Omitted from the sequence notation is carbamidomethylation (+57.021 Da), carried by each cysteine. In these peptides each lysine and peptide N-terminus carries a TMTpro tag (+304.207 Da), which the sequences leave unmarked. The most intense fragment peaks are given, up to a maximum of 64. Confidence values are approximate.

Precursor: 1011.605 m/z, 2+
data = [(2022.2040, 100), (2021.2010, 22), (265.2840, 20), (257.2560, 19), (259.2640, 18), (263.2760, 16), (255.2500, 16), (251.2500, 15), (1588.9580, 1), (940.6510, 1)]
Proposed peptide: ETAEAYLGKK
Confidence: 0.60
Other candidates: something unlisted, 0.40
Precursor neutral mass: 2021.195 Da
Matched peaks: y3+ (940.6510), y9+ (1588.9580), p+ (2022.2040)

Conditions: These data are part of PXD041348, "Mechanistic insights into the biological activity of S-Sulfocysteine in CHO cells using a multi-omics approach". The sample material stems from Cricetulus griseus. Sample conditions: run type: fraction series; strain: CHO-K1 GS; material: cells; extract: tryptic peptides, high pH reversed-phase fraction; fraction: fraction 3. Enzyme used for proteolysis: trypsin. These spectra were measured on timsTOF Pro.